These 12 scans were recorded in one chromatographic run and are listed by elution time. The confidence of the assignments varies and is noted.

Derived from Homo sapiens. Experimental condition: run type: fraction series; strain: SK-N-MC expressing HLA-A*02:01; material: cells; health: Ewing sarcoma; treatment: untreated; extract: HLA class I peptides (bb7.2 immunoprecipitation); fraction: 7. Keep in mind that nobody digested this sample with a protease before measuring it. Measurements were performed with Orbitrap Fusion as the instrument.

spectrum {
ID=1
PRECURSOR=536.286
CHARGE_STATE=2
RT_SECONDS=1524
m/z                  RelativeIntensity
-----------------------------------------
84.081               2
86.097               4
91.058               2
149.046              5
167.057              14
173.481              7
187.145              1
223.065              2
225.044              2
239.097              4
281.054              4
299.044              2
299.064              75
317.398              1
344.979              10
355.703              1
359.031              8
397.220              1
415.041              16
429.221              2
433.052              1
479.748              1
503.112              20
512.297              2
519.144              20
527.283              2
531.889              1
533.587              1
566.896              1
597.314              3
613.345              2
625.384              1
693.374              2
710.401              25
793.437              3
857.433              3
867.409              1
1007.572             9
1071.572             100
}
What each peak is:
512.297: y(4)
613.345: y(5) +T
710.401: y(6) +P
355.703: y(6)²⁺
857.433: y(7) +M(ox)
429.221: y(7)²⁺
479.748: y(8)²⁺ +T
693.374: y(6)-NH3
793.437: y(7)-CH4SO
397.220: y(7)-CH4SO²⁺
187.145: a(2)
527.283: parent-H2O²⁺
1071.572: parent
86.097: L/I immonium
Best hit: ITM(ox)PTSHRL
Assignment confidence: 90%
Runners-up: -
Mods: oxidation on M3
Theoretical neutral mass: 1070.5543 Da
Source protein: Lipid scramblase CLPTM1L (CLPTM1L, Q96KA5)
Position in protein: 486-494
Precursor neutral mass: 1070.557 Da

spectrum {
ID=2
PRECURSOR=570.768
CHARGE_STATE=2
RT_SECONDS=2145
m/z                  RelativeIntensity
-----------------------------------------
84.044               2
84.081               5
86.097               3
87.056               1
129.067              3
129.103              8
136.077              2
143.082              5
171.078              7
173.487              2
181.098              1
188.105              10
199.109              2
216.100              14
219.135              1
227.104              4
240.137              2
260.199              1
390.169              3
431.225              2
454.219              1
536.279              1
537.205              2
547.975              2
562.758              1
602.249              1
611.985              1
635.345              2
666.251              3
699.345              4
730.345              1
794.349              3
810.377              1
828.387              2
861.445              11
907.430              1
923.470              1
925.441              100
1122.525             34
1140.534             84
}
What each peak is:
260.199: y(2) +KI
536.279: y(4) +M(ox)E
699.345: y(5) +Y
828.387: y(6) +E
925.441: y(7) +P
216.100: b(2) +NT
635.345: y(5)-CH4SO
810.377: y(6)-H2O
861.445: y(7)-CH4SO
907.430: y(7)-H2O
454.219: y(7)-H2O²⁺
87.056: a(1)
188.105: a(2)
1140.534: parent
181.098: TP-H2O internal
199.109: TP internal
227.104: PE internal
390.169: PEY internal
537.205: PEYM(ox) internal
666.251: PEYM(ox)E internal
794.349: PEYM(ox)EK internal
84.044: E-H2O immonium
84.081: K-NH3 immonium
86.097: L/I immonium
136.077: Y immonium
Best hit: NTPEYM(ox)EKI
Assignment confidence: 99%
Runners-up: -
Mods: oxidation on M6
Theoretical neutral mass: 1139.5169 Da
Source protein: Histone deacetylase 2 (HDAC2, Q92769)
Position in protein: 355-363
Precursor neutral mass: 1139.521 Da

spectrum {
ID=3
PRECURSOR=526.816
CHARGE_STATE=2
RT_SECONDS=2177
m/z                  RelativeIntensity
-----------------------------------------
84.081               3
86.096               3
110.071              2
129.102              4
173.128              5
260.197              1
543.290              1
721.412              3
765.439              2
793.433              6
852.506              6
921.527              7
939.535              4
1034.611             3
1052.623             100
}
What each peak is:
260.197: y(2) +KL
852.506: y(7)
543.290: b(5)
793.433: b(7) +IH
921.527: b(8) +K
173.128: a(2)
765.439: a(7)
1052.623: parent
84.081: K-NH3 immonium
86.096: L/I immonium
110.071: H immonium
Best hit: SLGERIHKL
Assignment confidence: 98%
Runners-up: -
Mods: none
Theoretical neutral mass: 1051.6138 Da
Source protein: Cyclin-dependent kinase 16 (CDK16, Q00536)
Position in protein: 448-456
Precursor neutral mass: 1051.617 Da

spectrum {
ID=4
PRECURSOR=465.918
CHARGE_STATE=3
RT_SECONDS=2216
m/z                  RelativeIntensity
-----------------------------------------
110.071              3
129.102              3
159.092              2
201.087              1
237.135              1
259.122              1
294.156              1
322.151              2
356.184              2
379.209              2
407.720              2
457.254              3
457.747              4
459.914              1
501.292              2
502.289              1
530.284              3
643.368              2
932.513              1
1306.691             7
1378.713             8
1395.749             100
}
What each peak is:
1306.691: b(10)
201.087: y(2)-H2O
459.914: parent-H2O³⁺
110.071: H immonium
159.092: W immonium
Best hit: KLHELNQKWEA
Assignment confidence: 60%
Runners-up: -
Precursor neutral mass: 1394.732 Da

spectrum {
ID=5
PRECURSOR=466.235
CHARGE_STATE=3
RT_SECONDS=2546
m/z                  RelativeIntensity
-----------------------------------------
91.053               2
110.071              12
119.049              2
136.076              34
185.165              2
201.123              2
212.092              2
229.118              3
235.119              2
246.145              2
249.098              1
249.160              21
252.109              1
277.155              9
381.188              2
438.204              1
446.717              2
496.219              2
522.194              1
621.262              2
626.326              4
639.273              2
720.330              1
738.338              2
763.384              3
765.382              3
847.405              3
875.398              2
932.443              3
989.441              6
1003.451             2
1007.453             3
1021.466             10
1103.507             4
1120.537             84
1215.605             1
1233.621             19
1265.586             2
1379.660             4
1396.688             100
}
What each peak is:
246.145: y(2) +NL
626.326: y(6)
763.384: y(7) +H
446.717: y(8)²⁺ +E
1021.466: y(9) +E
1120.537: y(10) +V
1233.621: y(11) +L
277.155: b(2) +YL
1265.586: b(11)
229.118: y(2)-NH3
875.398: y(8)-NH3
438.204: y(8)-NH3²⁺
1003.451: y(9)-H2O
1103.507: y(10)-NH3
1215.605: y(11)-H2O
249.160: a(2)
1396.688: parent
252.109: HN internal
381.188: HGSV internal
110.071: H immonium
136.076: Y immonium
Best hit: YLVEEHGSVHNL
Assignment confidence: 99%
Runners-up: -
Mods: none
Theoretical neutral mass: 1395.6783 Da
Source protein: Structure-specific endonuclease subunit MUS81 (MUS81, Q96NY9)
Position in protein: 366-377
Precursor neutral mass: 1395.683 Da

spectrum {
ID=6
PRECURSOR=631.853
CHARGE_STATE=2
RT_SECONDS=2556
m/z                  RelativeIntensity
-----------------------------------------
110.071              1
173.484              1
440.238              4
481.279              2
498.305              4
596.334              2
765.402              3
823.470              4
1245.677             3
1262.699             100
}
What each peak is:
440.238: y(4)
765.402: y(7) +IPD
498.305: b(4)
823.470: b(7) +IPD
481.279: b(4)-NH3
1262.699: parent
110.071: H immonium
Best hit: RILDIPDGHRA
Assignment confidence: 60%
Runners-up: -
Precursor neutral mass: 1261.691 Da

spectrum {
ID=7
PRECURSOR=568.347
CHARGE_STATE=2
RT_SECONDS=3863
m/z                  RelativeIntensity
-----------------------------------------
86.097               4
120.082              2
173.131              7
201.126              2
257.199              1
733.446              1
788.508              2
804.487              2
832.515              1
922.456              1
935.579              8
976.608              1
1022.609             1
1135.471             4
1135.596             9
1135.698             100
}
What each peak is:
788.508: y(7)
935.579: y(8) +F
201.126: b(2) +SL
832.515: b(7)
173.131: a(2)
86.097: L/I immonium
120.082: F immonium
Best hit: SLFSRKLTAL
Assignment confidence: 90%
Runners-up: -
Mods: none
Theoretical neutral mass: 1134.6761 Da
Source protein: DNA mismatch repair protein Msh3 (MSH3, P20585)
Position in protein: 324-333
Precursor neutral mass: 1134.679 Da

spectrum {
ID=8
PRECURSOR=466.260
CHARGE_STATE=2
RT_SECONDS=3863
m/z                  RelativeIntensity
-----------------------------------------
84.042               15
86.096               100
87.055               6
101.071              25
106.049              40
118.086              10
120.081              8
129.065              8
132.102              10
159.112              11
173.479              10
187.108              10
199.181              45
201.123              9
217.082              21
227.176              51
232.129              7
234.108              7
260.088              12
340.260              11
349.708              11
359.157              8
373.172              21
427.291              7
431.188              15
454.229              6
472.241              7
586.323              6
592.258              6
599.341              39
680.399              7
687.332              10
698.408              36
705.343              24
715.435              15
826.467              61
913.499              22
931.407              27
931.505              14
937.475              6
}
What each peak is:
106.049: y(1) +S
234.108: y(2) +Q
592.258: y(6)
705.343: y(7) +L
227.176: b(2) +LL
340.260: b(3) +L
427.291: b(4) +S
599.341: b(6) +GD
698.408: b(7) +V
826.467: b(8) +Q
217.082: y(2)-NH3
687.332: y(7)-H2O
680.399: b(7)-H2O
199.181: a(2)
931.505: parent
201.123: LS internal
260.088: SGD internal
359.157: SGDV internal
373.172: LSGD internal
86.096: L/I immonium
101.071: Q immonium
Best hit: LLLSGDVQS
Assignment confidence: 99%
Runners-up: -
Mods: none
Theoretical neutral mass: 930.5022 Da
Source protein: Endoplasmic reticulum membrane protein complex subunit 7 (EMC7, Q9NPA0)
Position in protein: 15-23
Precursor neutral mass: 930.505 Da

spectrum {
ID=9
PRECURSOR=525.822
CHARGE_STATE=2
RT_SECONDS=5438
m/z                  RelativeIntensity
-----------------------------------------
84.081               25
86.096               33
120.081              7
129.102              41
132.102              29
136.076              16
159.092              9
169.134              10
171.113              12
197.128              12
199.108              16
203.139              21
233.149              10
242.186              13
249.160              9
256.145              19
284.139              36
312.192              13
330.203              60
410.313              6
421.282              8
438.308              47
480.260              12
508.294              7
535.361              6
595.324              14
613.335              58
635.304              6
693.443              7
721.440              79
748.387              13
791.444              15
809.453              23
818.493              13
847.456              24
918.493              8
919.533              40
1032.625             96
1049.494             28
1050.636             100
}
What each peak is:
132.102: y(1) +L
233.149: y(2) +T
330.203: y(3) +P
613.335: y(5) +PW
809.453: y(7) +PV
242.186: b(2) +KL
438.308: b(4) +PV
535.361: b(5) +P
721.440: b(6) +W
818.493: b(7) +P
919.533: b(8) +T
312.192: y(3)-H2O
595.324: y(5)-H2O
791.444: y(7)-H2O
421.282: b(4)-NH3
410.313: a(4)
693.443: a(6)
1050.636: parent
169.134: PV-CO internal
171.113: PT-CO internal
197.128: PV internal
199.108: PT internal
256.145: PW-CO internal
284.139: PW internal
480.260: PVPW internal
84.081: K-NH3 immonium
86.096: L/I immonium
159.092: W immonium
Best hit: KLPVPWPTL
Assignment confidence: 99%
Runners-up: -
Mods: none
Theoretical neutral mass: 1049.6274 Da
Source protein: Green fluorescent protein (GFP, P42212)
Position in protein: 52-60
Precursor neutral mass: 1049.629 Da

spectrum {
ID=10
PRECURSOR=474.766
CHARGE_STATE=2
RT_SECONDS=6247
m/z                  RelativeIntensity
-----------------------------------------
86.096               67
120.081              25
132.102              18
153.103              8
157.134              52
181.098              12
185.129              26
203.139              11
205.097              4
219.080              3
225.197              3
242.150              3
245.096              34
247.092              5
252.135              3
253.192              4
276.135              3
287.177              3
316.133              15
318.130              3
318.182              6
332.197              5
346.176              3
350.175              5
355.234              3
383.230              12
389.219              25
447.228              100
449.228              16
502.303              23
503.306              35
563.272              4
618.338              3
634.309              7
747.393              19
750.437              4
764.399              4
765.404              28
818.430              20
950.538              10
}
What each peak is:
132.102: y(1) +L
203.139: y(2) +A
350.175: y(3) +M(ox)
447.228: y(4) +P
764.399: y(7) +FGI
185.129: b(2) +AL
332.197: b(3) +F
389.219: b(4) +G
502.303: b(5) +I
383.230: y(4)-CH4SO
157.134: a(2)
205.097: FG internal
219.080: M(ox)A internal
245.096: PM(ox) internal
316.133: PM(ox)A internal
318.182: LFG internal
86.096: L/I immonium
120.081: F immonium
Best hit: ALFGIPM(ox)AL
Assignment confidence: 99%
Runners-up: -
Mods: oxidation on M7
Theoretical neutral mass: 947.5150 Da
Source protein: Caveolin-1 (CAV1, Q03135)
Position in protein: 105-113
Precursor neutral mass: 947.517 Da

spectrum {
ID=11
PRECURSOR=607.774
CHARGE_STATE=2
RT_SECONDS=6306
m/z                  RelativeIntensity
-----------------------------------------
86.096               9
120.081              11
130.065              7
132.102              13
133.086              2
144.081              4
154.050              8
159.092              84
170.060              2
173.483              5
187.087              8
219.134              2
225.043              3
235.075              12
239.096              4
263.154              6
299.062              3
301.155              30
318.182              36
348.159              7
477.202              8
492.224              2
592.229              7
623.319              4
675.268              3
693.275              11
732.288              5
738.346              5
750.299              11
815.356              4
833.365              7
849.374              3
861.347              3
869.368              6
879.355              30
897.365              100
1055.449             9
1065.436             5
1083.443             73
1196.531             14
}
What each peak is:
132.102: y(1) +L
318.182: y(2) +W
623.319: y(5) +TGF
738.346: y(6) +D
235.075: b(2) +SM(ox)
348.159: b(3) +L
477.202: b(4) +E
592.229: b(5) +D
693.275: b(6) +T
750.299: b(7) +G
897.365: b(8) +F
1083.443: b(9) +W
849.374: y(7)-H2O
675.268: b(6)-H2O
732.288: b(7)-H2O
833.365: b(8)-CH4SO
879.355: b(8)-H2O
1065.436: b(9)-H2O
869.368: a(8)
1055.449: a(9)
492.224: TGFW internal
86.096: L/I immonium
120.081: F immonium
159.092: W immonium
Best hit: SM(ox)LEDTGFWL
Assignment confidence: 99%
Runners-up: -
Mods: oxidation on M2
Theoretical neutral mass: 1213.5325 Da
Source protein: Condensin-2 complex subunit G2 (NCAPG2, Q86XI2)
Position in protein: 845-854
Precursor neutral mass: 1213.533 Da

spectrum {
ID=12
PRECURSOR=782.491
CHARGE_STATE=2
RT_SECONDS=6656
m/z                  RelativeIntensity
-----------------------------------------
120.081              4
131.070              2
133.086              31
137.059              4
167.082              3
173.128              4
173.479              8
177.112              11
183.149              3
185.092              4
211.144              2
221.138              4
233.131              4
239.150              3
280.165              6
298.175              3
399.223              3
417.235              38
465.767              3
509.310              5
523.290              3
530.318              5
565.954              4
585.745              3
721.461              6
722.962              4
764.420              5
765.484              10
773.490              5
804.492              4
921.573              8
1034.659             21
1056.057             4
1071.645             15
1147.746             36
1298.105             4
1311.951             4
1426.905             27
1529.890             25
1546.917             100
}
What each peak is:
417.235: y(4)
530.318: y(5) +L
721.461: b(8)
921.573: b(10) +SL
1034.659: b(11) +L
1147.746: b(12) +L
399.223: y(4)-H2O
1426.905: b(15)-H2O
773.490: parent-H2O²⁺
280.165: LPS-H2O internal
298.175: LPS internal
Best hit: VLAGPLAVSLLLPSLT
Assignment confidence: 90%
Runners-up: -
Mods: none
Theoretical neutral mass: 1562.9647 Da
Source protein: Semaphorin-5B (SEMA5B, Q9P283)
Position in protein: 60-75
Precursor neutral mass: 1562.967 Da